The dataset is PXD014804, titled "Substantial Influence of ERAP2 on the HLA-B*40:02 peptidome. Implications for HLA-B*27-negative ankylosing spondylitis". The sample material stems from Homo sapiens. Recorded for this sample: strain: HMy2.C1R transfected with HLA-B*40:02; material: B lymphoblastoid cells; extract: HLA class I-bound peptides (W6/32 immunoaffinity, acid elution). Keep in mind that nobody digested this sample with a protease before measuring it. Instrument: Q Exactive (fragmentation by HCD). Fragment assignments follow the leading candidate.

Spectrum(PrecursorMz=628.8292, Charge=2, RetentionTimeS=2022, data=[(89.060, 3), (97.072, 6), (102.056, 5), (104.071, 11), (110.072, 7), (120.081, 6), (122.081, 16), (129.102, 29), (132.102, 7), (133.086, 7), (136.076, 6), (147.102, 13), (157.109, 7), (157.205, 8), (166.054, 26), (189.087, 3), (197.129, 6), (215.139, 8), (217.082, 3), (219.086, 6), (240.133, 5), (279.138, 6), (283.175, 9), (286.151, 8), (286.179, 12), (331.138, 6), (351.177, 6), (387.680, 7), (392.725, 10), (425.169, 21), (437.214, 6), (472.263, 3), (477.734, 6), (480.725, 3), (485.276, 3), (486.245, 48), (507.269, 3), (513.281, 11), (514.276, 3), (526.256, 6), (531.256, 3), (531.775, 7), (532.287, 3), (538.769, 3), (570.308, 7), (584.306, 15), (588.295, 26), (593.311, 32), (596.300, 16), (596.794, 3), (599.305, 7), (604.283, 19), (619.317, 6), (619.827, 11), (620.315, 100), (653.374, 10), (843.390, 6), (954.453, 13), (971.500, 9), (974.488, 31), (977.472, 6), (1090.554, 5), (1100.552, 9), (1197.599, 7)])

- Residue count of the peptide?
  11 residues.

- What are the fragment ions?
  * 286.179 = y3 +PVA
* 653.374 = y6 +PNR
* 1100.552 = y10
* 286.151 = b2 +RE
* 604.283 = b5 +FGN
* 351.177 = b6(2+) +P
* 971.500 = b8 +NR
* 486.245 = b8(2+)
* 584.306 = b10(2+) +PV
* 954.453 = b8-NH3
* 477.734 = b8-NH3(2+)
* 526.256 = b9-NH3(2+)
* 619.827 = prec-H2O(2+)
* 620.315 = prec-NH3(2+)
* 102.056 = imm E
* 120.081 = imm F

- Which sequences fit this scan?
  REFGNPNRPVA, 0.99

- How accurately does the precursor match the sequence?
  The mass error is +1.3 ppm, as the calculated m/z is 628.8284.

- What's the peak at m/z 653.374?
  m/z: 653.374 | Ion: y6 | Description: the last 6 residues (PNRPVA), charge 1+